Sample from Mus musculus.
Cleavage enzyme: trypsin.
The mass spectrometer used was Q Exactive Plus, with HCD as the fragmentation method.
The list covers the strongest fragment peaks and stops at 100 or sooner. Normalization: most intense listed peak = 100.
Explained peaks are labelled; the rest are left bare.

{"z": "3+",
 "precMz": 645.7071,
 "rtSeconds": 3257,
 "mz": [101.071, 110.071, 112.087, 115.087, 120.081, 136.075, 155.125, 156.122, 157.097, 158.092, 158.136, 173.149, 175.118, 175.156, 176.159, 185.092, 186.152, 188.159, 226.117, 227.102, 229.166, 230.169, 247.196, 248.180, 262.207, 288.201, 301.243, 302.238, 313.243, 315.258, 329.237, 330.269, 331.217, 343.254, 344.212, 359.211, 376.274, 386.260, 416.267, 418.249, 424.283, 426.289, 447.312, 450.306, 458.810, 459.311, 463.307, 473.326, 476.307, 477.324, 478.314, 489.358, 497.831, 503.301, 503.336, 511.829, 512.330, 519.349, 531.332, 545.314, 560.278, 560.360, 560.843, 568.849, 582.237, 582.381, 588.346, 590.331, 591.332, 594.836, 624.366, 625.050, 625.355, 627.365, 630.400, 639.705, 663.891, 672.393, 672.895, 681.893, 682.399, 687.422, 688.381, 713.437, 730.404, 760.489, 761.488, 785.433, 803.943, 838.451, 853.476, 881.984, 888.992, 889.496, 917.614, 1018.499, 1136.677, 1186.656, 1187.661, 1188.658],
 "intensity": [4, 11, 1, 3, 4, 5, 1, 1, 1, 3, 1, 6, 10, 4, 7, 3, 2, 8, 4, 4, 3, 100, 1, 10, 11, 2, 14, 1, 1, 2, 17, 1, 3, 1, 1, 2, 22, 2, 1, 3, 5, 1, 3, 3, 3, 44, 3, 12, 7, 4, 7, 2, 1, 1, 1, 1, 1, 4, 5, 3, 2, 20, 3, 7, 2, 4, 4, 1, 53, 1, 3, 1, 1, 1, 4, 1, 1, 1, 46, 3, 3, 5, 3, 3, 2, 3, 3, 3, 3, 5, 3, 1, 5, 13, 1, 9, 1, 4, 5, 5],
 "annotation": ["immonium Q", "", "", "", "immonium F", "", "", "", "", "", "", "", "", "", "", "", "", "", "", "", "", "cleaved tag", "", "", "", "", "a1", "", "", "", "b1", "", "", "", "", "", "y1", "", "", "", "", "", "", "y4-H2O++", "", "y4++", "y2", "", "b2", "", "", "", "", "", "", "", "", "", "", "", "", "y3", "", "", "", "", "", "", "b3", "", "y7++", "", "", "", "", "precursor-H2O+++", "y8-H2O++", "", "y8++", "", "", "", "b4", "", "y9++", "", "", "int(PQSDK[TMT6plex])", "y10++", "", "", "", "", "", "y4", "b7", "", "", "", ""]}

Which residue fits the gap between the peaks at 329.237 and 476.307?
The match is phenylalanine (F): gap 147.070, residue mass 147.068.

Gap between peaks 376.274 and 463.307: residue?
The step is 87.033; serine (S) has residue mass 87.032 and matches it.

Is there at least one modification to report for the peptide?
Yes: a TMT 6/10/11-plex tag on the N-terminus, a TMT 6/10/11-plex tag on K8 and a TMT 6/10/11-plex tag on K11.

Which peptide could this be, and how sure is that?
[TMT6plex]-VFDPQSDK[TMT6plex]PSK[TMT6plex]
Posterior probability: 99%

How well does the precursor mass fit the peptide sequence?
Theoretical m/z = 645.7100, thus error = -4.5 ppm.

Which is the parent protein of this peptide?
Actin-related protein 2/3 complex subunit 3 (Arpc3, Q9JM76), residues 148 to 158.

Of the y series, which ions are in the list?
y1, y2, y3, y4, y7, y8, y9 and y10.

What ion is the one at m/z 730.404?
The signal at m/z 730.404 is annotated y9++: the last 9 residues (DPQSDKPSK), charge 2+.